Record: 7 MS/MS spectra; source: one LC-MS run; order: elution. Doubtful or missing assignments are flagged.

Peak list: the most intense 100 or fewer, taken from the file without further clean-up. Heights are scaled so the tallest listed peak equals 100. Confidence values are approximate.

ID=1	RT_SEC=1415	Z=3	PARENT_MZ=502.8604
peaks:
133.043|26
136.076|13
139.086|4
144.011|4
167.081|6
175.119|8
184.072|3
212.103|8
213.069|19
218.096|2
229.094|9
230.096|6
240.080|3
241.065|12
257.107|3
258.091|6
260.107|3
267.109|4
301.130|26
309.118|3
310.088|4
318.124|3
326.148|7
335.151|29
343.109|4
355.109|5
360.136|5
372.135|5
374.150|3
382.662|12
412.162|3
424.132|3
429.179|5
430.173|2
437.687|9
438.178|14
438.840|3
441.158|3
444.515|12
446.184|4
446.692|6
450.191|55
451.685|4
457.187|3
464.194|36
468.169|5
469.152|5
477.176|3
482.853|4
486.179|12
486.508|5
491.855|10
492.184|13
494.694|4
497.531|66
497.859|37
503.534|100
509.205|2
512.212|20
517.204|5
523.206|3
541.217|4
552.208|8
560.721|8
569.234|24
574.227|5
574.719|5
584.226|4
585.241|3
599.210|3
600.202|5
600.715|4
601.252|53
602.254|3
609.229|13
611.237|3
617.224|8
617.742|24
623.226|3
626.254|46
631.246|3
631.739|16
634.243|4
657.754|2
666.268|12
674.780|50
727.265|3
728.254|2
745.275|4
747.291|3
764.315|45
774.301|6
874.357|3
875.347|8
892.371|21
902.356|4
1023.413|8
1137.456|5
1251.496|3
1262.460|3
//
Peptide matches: unidentified

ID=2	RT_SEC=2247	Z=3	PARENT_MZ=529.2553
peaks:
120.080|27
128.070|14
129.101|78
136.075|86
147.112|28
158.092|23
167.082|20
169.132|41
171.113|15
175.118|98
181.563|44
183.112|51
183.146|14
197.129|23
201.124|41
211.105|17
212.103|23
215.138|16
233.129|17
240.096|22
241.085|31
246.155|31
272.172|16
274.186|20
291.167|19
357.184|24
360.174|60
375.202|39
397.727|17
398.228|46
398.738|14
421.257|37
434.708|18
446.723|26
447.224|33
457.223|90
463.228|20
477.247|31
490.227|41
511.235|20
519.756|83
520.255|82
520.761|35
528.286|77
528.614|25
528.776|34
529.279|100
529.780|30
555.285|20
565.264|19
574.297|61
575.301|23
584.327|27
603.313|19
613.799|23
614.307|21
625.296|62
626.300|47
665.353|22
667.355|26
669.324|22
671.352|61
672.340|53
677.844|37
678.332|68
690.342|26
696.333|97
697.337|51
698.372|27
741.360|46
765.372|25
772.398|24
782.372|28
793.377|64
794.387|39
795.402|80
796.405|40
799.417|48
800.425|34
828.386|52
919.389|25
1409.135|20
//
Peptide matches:
#1 KAC[Carbamidomethyl]PPLS[Dehydrated]C[Carbamidomethyl]SLDEAR | 0.55
#2 KAC[Carbamidomethyl]PPLSC[Carbamidomethyl]S[Dehydrated]LDEAR | 0.35
Same sequence; the site is what is uncertain.
Peak labels, assuming the first: 175.118 y1 | 246.155 y2 | 375.202 y3 | 490.227 y4 | 603.313 y5 | 690.342 y6 | 919.389 y8 | 565.264 y10(2+) | 613.799 y11(2+) | 360.174 b3 | 457.223 b4 | 667.355 b6 | 158.092 y1-NH3 | 357.184 y3-H2O | 672.340 y6-H2O | 183.112 b2-NH3 | 793.377 precursor(2+)

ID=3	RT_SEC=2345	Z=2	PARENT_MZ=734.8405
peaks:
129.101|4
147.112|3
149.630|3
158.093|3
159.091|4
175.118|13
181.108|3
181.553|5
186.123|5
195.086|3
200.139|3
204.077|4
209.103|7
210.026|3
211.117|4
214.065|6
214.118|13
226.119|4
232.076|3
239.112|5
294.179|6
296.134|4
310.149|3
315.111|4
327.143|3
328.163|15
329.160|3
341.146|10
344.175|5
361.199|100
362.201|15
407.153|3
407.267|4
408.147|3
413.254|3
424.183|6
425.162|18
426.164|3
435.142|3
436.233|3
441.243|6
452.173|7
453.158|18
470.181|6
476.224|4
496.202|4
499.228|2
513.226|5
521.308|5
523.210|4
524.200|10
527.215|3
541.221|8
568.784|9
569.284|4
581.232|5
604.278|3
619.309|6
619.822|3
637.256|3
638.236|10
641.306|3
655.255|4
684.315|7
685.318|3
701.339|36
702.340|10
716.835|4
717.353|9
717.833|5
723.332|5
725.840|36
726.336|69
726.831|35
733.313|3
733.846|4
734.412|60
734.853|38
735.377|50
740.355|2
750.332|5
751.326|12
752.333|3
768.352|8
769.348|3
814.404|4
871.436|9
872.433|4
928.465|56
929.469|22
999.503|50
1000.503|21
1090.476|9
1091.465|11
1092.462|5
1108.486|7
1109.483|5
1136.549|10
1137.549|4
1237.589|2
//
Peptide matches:
#1 QCTHAGGLPQDWR | 0.99
Elemental formula: C62H93N21O19S
Peak labels: 175.118 y1 | 361.199 y2 | 476.224 y3 | 604.278 y4 | 701.339 y5 | 871.436 y7 | 436.233 y7(2+) | 928.465 y8 | 999.503 y9 | 1136.549 y10 | 568.784 y10(2+) | 1237.589 y11 | 619.309 y11(2+) | 232.076 b2 | 470.181 b4 | 541.221 b5 | 655.255 b7 | 768.352 b8 | 1108.486 b11 | 158.093 y1-NH3 | 344.175 y2-NH3 | 684.315 y5-NH3 | 214.065 b2-H2O | 315.111 b3-H2O | 452.173 b4-H2O | 453.158 b4-NH3 | 523.210 b5-H2O | 524.200 b5-NH3 | 637.256 b7-H2O | 638.236 b7-NH3 | 750.332 b8-H2O | 751.326 b8-NH3 | 1090.476 b11-H2O | 1091.465 b11-NH3 | 204.077 a2 | 513.226 a5 | 740.355 a8 | 725.840 precursor-H2O(2+) | 726.336 precursor-NH3(2+) | 181.108 internal HA-CO | 209.103 internal HA | 226.119 internal PQ | 239.112 internal TH | 310.149 internal THA | 341.146 internal PQD | 159.091 immonium W | 362.201 y2 isotope | 569.284 y10(2+) isotope | 685.318 y5-NH3 isotope | 702.340 y5 isotope | 726.831 precursor-NH3(2+) isotope | 752.333 b8-NH3 isotope | 872.433 y7 isotope | 929.469 y8 isotope | 1000.503 y9 isotope | 1092.462 b11-NH3 isotope | 1109.483 b11 isotope | 1137.549 y10 isotope

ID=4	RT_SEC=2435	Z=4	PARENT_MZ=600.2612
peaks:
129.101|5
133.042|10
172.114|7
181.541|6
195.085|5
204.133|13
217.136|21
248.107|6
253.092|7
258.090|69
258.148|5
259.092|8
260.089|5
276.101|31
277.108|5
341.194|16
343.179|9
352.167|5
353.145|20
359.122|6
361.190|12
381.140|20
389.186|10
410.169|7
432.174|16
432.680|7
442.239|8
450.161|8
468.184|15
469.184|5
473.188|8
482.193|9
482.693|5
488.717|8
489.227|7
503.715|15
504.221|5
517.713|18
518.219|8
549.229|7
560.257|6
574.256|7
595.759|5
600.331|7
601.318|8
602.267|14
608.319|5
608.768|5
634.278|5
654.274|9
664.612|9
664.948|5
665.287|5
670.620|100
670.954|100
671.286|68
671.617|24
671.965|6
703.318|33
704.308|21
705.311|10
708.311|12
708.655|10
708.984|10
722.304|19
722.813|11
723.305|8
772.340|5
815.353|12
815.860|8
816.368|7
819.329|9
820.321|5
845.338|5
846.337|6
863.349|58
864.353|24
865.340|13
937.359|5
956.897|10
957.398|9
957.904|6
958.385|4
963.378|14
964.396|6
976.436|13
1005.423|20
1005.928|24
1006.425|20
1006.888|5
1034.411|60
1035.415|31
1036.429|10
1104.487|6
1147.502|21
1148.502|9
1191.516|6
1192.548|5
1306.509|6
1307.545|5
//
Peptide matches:
#1 GSMIPN[Ammonia-loss]GESVHDSGAIC[Carbamidomethyl]TC[Carbamidomethyl]THGK | 0.70
#2 anything else | 0.30
Peak labels: 204.133 y2 | 341.194 y3 | 442.239 y4 | 602.267 y5 | 703.318 y6 | 352.167 y6(2+) | 863.349 y7 | 432.174 y7(2+) | 976.436 y8 | 488.717 y8(2+) | 1104.487 y10 | 1191.516 y11 | 722.304 y13(2+) | 815.353 y15(2+) | 956.897 y18(2+) | 1005.423 y19(2+) | 670.620 y19(3+) | 708.311 y20(3+) | 276.101 b3 | 389.186 b4 | 129.101 y1-H2O | 845.338 y7-H2O | 846.337 y7-NH3 | 258.090 b3-H2O | 248.107 a3 | 361.190 a4 | 595.759 precursor-H2O(4+) | 253.092 internal HD | 260.089 internal DSG | 381.140 internal PN[Ammonia-loss]GE | 133.042 immonium C(cam) | 259.092 b3-H2O isotope | 670.954 y19(3+) isotope | 671.286 y19(3+) 2nd isotope | 671.617 y19(3+) 3rd isotope | 722.813 y13(2+) isotope | 815.860 y15(2+) isotope | 816.368 y15(2+) 2nd isotope | 864.353 y7 isotope | 957.398 y18(2+) isotope | 957.904 y18(2+) 2nd isotope | 1005.928 y19(2+) isotope | 1006.425 y19(2+) 2nd isotope

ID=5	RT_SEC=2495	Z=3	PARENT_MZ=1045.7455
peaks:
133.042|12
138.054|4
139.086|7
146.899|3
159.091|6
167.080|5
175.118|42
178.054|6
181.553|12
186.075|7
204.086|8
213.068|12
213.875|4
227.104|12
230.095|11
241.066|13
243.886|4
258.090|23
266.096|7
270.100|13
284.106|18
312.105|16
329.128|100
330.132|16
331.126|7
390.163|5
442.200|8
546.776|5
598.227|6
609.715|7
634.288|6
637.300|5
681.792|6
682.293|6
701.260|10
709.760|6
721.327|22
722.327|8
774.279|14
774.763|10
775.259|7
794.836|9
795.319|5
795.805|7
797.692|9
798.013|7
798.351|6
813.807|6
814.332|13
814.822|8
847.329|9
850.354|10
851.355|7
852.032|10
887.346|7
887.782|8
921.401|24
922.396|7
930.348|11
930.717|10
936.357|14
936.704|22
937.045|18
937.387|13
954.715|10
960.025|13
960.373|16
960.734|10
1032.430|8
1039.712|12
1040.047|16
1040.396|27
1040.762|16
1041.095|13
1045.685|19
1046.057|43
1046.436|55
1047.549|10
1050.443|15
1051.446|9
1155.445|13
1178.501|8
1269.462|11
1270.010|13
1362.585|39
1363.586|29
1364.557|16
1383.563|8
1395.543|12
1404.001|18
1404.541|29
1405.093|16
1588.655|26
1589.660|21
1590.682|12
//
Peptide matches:
#1 C[Carbamidomethyl]PAPGDTQHSEEAEPEPSQEAESGSWER + a calcium ion in place of two protons (+37.947 Da) (site open) | 0.90
Peak labels: 175.118 y1 | 634.288 y5 | 721.327 y6 | 850.354 y7 | 921.401 y8 | 1050.443 y9 | 1178.501 y10 | 1362.585 y12 | 681.792 y12(2+) | 1588.655 y14 | 794.836 y14(2+) | 258.090 b2 | 329.128 b3 | 598.227 b6 | 609.715 b11(2+) | 709.760 b13(2+) | 774.279 b14(2+) | 1032.430 y9-H2O | 1395.543 y25-NH3(2+) | 813.807 b15-H2O(2+) | 133.042 a1 | 230.095 a2 | 159.091 immonium W | 330.132 b3 isotope | 682.293 y12(2+) isotope | 722.327 y6 isotope | 851.355 y7 isotope | 1051.446 y9 isotope | 1363.586 y12 isotope | 1589.660 y14 isotope

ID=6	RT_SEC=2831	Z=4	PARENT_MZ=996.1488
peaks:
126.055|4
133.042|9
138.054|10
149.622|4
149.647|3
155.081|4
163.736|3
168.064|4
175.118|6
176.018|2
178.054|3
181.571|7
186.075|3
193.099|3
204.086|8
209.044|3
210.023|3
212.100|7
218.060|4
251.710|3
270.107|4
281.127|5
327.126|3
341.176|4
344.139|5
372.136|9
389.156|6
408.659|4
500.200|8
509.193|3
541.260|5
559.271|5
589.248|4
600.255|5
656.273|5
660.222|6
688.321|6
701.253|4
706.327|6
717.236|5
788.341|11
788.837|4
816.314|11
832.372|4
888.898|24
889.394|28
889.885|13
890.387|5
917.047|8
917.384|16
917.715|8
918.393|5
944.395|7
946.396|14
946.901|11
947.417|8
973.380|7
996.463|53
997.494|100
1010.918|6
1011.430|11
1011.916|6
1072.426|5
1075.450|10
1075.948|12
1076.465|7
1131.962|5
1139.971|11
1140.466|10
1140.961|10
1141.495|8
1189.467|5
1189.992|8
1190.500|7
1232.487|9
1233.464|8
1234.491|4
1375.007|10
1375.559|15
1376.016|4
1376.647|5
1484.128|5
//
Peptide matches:
#1 C[Carbamidomethyl]PGC[Carbamidomethyl]GQGVQAGC[Carbamidomethyl]PGGC[Carbamidomethyl]VEEEDGGSPAEGC[Carbamidomethyl]AEAEGC[Carbamidomethyl]LRR isolated at M+1 | 0.90
Elemental formula: C152H242N52O62S6
Peak labels: 175.118 y1 | 788.341 y14(2+) | 888.898 y17(2+) | 946.396 y18(2+) | 1010.918 y19(2+) | 1075.450 y20(2+) | 1139.971 y21(2+) | 917.047 y26(3+) | 660.222 b6 | 717.236 b7 | 816.314 b8 | 1072.426 b11 | 133.042 a1 | 212.100 internal PGG | 372.136 internal PGC[Carbamidomethyl]G | 788.837 y14(2+) isotope | 889.394 y17(2+) isotope | 917.384 y26(3+) isotope | 917.715 y26(3+) 2nd isotope | 946.901 y18(2+) isotope | 1075.948 y20(2+) isotope | 1140.466 y21(2+) isotope | 1140.961 y21(2+) 2nd isotope

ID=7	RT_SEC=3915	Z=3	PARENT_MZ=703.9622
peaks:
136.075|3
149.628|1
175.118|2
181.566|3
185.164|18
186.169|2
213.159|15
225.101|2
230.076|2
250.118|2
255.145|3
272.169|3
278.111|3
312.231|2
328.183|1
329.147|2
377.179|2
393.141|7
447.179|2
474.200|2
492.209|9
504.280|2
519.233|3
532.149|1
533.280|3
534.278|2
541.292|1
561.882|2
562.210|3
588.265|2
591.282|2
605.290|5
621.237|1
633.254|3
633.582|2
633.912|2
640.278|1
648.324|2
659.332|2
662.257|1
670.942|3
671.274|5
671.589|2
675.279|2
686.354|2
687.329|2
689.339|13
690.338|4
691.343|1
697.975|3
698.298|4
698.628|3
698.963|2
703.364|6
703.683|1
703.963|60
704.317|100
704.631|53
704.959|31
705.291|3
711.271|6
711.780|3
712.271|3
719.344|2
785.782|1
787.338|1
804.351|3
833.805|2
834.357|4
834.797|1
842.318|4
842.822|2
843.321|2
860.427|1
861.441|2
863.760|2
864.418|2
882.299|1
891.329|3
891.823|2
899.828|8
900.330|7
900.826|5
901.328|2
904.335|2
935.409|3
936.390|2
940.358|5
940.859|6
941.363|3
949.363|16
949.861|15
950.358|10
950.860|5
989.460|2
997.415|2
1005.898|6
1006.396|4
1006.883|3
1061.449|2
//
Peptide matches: none found

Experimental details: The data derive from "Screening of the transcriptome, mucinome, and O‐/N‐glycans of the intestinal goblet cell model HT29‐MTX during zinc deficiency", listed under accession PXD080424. Taxon: Homo sapiens. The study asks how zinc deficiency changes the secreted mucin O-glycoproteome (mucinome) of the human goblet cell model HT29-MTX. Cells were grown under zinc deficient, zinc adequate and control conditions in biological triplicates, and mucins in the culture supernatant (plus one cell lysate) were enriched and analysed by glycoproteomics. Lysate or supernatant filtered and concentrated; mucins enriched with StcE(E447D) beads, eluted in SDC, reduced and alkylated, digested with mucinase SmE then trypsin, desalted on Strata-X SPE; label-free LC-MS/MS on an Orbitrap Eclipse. Digest: trypsin. The peptide ions were fragmented by HCD; the mass spectrometer was Orbitrap Eclipse.